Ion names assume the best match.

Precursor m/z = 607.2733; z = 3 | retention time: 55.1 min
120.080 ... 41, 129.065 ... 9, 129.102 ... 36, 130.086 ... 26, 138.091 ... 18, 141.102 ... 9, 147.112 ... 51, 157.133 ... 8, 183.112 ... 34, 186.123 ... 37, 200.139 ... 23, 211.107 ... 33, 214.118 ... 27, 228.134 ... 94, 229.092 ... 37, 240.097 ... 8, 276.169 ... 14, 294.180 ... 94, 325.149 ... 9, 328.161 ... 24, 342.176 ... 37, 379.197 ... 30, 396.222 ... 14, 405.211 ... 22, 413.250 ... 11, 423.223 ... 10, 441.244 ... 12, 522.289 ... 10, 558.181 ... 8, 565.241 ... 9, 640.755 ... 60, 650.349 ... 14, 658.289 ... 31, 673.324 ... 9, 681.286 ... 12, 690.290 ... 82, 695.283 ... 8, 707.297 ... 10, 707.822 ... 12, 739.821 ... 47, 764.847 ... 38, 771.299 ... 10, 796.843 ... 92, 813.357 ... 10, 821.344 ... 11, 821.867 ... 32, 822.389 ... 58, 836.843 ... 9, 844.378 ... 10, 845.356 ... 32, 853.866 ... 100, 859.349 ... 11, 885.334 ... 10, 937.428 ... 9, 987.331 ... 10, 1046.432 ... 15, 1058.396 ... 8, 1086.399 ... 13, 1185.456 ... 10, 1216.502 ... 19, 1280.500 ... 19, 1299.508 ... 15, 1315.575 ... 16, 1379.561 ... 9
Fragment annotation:
147.11	y1 +K
294.18	y2 +F
423.22	y3 +E
522.29	y4 +V
650.35	y5 +Q
822.39	y7 +GD
1046.43	y9 +SD(na)
1280.50	y11 +SM(ox)
640.76	y11²⁺
1379.56	y12 +V
690.29	y12²⁺
739.82	y13²⁺ +V
796.84	y14²⁺ +N
853.87	y15²⁺ +N
228.13	b2 +IN
342.18	b3 +N
441.24	b4 +V
129.10	y1-H2O
130.09	y1-NH3
276.17	y2-H2O
405.21	y3-H2O
1216.50	y11-CH4SO
1315.58	y12-CH4SO
658.29	y12-CH4SO²⁺
681.29	y12-H2O²⁺
707.82	y13-CH4SO²⁺
764.85	y14-CH4SO²⁺
821.87	y15-CH4SO²⁺
845.36	y15-NH3²⁺
211.11	b2-NH3
325.15	b3-NH3
844.38	b8-NH3
200.14	a2
413.25	a4
186.12	int NV-CO
214.12	int NV
229.09	int NN
328.16	int NNV
120.08	imm(F)
Best hit: INNVVSM(ox)SDGDQVEFK and a sodium ion in place of a proton (+21.982 Da), position not fixed by the fragments - probable
Protein match: Uncharacterized protein (NVIE_016740, A0A060HS03)
Location: 558-573

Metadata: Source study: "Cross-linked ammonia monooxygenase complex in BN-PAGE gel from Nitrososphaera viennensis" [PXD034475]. The material is from Nitrososphaera viennensis EN76. Sample details: strain: EN76; material: membrane protein complex (ammonia monooxygenase band); treatment: DSSO cross-linking; medium: freshwater medium with ammonium chloride and pyruvate, continuous culture; extract: DDM membrane extract, BN-PAGE band 7. Enzyme: trypsin. Instrument and fragmentation method: Q Exactive HF, HCD.